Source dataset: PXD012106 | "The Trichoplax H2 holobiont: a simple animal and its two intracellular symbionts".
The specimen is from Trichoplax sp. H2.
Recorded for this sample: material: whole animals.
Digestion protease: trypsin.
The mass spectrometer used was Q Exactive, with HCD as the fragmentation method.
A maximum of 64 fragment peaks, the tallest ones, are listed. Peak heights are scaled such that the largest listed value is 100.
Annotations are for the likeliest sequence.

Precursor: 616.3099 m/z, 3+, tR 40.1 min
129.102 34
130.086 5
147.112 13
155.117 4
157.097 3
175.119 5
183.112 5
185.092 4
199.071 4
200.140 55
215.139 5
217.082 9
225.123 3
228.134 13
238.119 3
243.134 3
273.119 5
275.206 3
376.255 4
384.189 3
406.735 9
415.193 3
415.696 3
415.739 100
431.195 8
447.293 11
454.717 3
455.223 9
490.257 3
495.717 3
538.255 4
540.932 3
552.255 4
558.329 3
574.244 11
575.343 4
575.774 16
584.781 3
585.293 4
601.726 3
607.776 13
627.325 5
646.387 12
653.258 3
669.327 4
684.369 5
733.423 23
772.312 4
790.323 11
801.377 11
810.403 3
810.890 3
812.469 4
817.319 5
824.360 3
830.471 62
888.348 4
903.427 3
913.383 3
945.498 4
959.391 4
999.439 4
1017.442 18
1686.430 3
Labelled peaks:
147.112 y1 +K
275.206 y2 +K
376.255 y3 +T
447.293 y4 +A
575.343 y5 +Q
646.387 y6 +A
733.423 y7 +S
830.471 y8 +P
415.739 y8++
945.498 y9 +D
810.403 y15++
228.134 b2 +NL
585.293 b5 +KDN
801.377 b7 +TD
1017.442 b9 +TD
129.102 y1-H2O
130.086 y1-NH3
558.329 y5-NH3
812.469 y8-H2O
406.735 y8-H2O++
669.327 b6-NH3
999.439 b9-H2O
200.140 a2
157.097 internal-PS-CO
185.092 internal-PS
199.071 internal-TD-H2O
217.082 internal-TD
384.189 internal-PSAQ
455.223 internal-PSAQA
Peptide: NLKDNTDTDPSAQATKK
Est. probability: 99%
Also possible: -
Modifications: none
Molecular formula: C75H127N23O31
Calculated mass: 1845.9068 Da
Precursor mass error: +0.6 ppm
Share of listed intensity explained: 72%
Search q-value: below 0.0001
Neutral mass: 1845.908 Da
Order not shown by the fragments: N1-L2, K3-N5, T6-D7